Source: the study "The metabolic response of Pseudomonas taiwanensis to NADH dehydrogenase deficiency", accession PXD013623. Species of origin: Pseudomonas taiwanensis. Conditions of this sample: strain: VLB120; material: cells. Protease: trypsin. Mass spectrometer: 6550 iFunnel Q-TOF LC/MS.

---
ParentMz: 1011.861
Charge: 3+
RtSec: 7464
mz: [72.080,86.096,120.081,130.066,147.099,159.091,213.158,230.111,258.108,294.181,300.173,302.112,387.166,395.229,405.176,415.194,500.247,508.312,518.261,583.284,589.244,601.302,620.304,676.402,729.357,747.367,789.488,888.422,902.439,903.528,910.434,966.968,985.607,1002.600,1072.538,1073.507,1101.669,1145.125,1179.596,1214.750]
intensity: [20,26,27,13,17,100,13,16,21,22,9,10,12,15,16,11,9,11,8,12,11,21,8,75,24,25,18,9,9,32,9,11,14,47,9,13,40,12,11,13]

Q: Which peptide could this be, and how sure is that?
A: EQFLTQPEVEAFVDWLVVNLPALTFK - 99%

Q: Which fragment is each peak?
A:
mz,ion
72.080,Imm-V
86.096,Imm-L/I
120.081,Imm-F
159.091,Imm-W
213.158,internal-LV
230.111,a2
258.108,b2
294.181,y2
300.173,internal-WL
302.112,internal-DW
387.166,b3-H2O
395.229,y3
405.176,b3
500.247,b4-H2O
508.312,y4
518.261,b4
601.302,b5-H2O
676.402,y6
729.357,b6-H2O
747.367,b6
789.488,y7
903.528,y8
1002.600,y9
1072.538,b9
1101.669,y10
1214.750,y11

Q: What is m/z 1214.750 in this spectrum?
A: The peak at m/z 1214.750 is the ion y11, which here means the last 11 residues (LVVNLPALTFK), charge 1+.

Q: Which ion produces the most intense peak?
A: The ion Imm-W gives the peak at m/z 159.091; it corresponds to the immonium ion of tryptophan.

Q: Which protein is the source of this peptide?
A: Uncharacterized protein (HU747_04730, A0ABR6V364), residues 4 to 29.

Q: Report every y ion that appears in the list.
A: y2, y3, y4, y6, y7, y8, y9, y10 and y11.